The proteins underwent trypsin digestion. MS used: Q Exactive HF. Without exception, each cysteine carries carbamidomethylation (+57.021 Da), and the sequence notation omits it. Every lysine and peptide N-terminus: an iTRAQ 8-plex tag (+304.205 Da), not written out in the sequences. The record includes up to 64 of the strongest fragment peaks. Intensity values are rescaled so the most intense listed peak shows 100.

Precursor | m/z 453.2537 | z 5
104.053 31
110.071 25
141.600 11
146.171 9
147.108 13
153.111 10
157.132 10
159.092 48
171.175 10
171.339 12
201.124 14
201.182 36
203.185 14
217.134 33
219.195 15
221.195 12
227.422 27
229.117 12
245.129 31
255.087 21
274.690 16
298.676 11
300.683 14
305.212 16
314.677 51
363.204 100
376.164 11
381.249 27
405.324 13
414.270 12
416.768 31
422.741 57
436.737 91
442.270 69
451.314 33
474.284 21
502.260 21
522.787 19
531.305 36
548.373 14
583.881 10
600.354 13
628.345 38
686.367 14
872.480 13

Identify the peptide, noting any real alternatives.
HWPFMVVNDAGRPK
ID confidence: 99%
Alternative assignments: none in contention

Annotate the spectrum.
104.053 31 imm(M)
110.071 25 imm(H)
141.600 11 unassigned
146.171 9 unassigned
147.108 13 unassigned
153.111 10 unassigned
157.132 10 unassigned
159.092 48 imm(W)
171.175 10 unassigned
171.339 12 unassigned
201.124 14 unassigned
201.182 36 unassigned
203.185 14 unassigned
217.134 33 internal PF-CO
219.195 15 unassigned
221.195 12 unassigned
227.422 27 unassigned
229.117 12 unassigned
245.129 31 internal PF
255.087 21 unassigned
274.690 16 y2++
298.676 11 unassigned
300.683 14 unassigned
305.212 16 tag ion
314.677 51 b2++
363.204 100 b3++
376.164 11 unassigned
381.249 27 y4++
405.324 13 unassigned
414.270 12 a1
416.768 31 y5++
422.741 57 unassigned
436.737 91 b4++
442.270 69 b1
451.314 33 y1
474.284 21 y6++
502.260 21 b5++
522.787 19 y7-NH3++
531.305 36 y7++
548.373 14 y2
583.881 10 unassigned
600.354 13 a2
628.345 38 b2
686.367 14 unassigned
872.480 13 b4

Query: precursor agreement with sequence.
Since the calculated m/z is 453.2543, the error works out to -1.4 ppm.

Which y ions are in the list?
y1, y2, y4, y5, y6 and y7.

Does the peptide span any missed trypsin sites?
Zero missed sites.

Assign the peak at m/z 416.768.
Ion y5++ is the peak at m/z 416.768: the last 5 residues (AGRPK), charge 2+.